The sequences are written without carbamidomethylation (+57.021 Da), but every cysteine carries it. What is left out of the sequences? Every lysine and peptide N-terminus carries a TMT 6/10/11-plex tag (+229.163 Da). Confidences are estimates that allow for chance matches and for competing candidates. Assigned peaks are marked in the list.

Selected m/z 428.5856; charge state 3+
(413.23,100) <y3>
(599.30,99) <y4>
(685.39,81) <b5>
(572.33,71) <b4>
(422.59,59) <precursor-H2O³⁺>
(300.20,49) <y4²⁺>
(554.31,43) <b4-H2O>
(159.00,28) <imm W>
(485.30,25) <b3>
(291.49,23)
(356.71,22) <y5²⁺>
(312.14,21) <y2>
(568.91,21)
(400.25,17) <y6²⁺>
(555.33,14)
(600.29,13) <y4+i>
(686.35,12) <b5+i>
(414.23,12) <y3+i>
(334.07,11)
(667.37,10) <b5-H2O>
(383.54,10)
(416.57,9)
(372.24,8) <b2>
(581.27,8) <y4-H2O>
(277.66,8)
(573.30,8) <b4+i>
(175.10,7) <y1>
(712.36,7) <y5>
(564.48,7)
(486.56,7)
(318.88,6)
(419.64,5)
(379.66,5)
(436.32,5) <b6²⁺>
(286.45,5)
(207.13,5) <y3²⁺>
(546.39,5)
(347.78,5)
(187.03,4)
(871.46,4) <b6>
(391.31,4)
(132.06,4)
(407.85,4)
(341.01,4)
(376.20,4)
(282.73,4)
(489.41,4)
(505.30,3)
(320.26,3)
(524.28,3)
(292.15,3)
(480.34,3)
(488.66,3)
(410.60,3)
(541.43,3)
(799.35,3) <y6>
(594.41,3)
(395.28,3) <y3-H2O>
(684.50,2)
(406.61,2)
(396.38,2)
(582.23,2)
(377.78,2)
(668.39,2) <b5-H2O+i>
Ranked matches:
1) AALSLWTHR: 0.99
Modified residues: only the fixed ones | Formula: C56[13C]4H95N16[15N]O14 | Precursor mass error: +0.1 ppm | Bonds covered: 7 of 8 | Source protein: Fanconi anemia group A protein (FANCA, O15360) | Protein positions: 906-914 | Organism: Homo sapiens | Measured neutral mass: 1282.735 Da | Order taken from the database: A1-A2

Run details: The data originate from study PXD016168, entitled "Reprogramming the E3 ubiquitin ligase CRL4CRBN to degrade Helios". Source organism: Homo sapiens. Experimental condition: run type: fraction series; strain: Jurkat; material: cells; health: T-cell acute lymphoblastic leukemia cell line; time: 4 hours; tmt channels: vehicle (DMSO) x3, ALV1 1 µM, ALV2 1 µM; fraction: 6. enzyme=trypsin. Instrument and fragmentation method: Orbitrap Fusion Lumos, CID. Low-resolution MS/MS; allow 0.5 m/z on fragment masses.